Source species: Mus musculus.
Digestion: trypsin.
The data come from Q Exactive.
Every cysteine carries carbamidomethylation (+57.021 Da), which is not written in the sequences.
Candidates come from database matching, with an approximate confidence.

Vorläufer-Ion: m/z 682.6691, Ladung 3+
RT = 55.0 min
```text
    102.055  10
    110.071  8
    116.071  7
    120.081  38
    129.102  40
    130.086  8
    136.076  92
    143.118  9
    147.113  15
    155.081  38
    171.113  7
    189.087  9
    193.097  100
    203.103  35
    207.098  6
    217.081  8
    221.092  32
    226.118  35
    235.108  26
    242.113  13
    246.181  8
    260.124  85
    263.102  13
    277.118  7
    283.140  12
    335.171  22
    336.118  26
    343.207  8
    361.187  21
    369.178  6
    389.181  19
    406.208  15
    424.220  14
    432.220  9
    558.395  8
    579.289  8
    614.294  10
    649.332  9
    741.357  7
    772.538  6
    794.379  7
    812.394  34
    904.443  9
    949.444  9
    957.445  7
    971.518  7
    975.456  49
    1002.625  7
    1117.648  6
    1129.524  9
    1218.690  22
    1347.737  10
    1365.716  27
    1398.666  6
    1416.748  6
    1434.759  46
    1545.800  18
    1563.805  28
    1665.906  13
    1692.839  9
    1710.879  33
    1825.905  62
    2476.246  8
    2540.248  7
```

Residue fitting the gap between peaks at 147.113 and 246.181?
The gap is 99.068, which matches valine (V), residue mass 99.068.

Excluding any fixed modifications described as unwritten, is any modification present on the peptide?
No, none to report.

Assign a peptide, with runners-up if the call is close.
GYDFESETDTETIAKLVK
Confidence in the match: confident, 99%

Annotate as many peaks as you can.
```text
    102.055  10 imm(E)
    110.071  8 ?
    116.071  7 ?
    120.081  38 imm(F)
    129.102  40 y1-H2O
    130.086  8 y1-NH3
    136.076  92 imm(Y)
    143.118  9 ?
    147.113  15 y1
    155.081  38 ?
    171.113  7 ?
    189.087  9 internal ES-CO
    193.097  100 a2
    203.103  35 ?
    207.098  6 ?
    217.081  8 internal ES
    221.092  32 b2
    226.118  35 ?
    235.108  26 internal DF-CO
    242.113  13 ?
    246.181  8 y2
    260.124  85 ?
    263.102  13 internal DF
    277.118  7 internal FE
    283.140  12 ?
    335.171  22 ?
    336.118  26 b3
    343.207  8 ?
    361.187  21 ?
    369.178  6 ?
    389.181  19 ?
    406.208  15 ?
    424.220  14 ?
    432.220  9 ?
    558.395  8 y5
    579.289  8 ?
    614.294  10 ?
    649.332  9 ?
    741.357  7 ?
    772.538  6 y7
    794.379  7 ?
    812.394  34 ?
    904.443  9 y16-H2O^2+
    949.444  9 ?
    957.445  7 ?
    971.518  7 ?
    975.456  49 ?
    1002.625  7 y9
    1117.648  6 y10
    1129.524  9 ?
    1218.690  22 y11
    1347.737  10 y12
    1365.716  27 ?
    1398.666  6 ?
    1416.748  6 y13-H2O
    1434.759  46 y13
    1545.800  18 y14-H2O
    1563.805  28 y14
    1665.906  13 ?
    1692.839  9 ?
    1710.879  33 y15
    1825.905  62 y16
    2476.246  8 ?
    2540.248  7 ?
```

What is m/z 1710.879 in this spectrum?
m/z: 1710.879 | Ion: y15 | Description: the last 15 residues (FESETDTETIAKLVK), charge 1+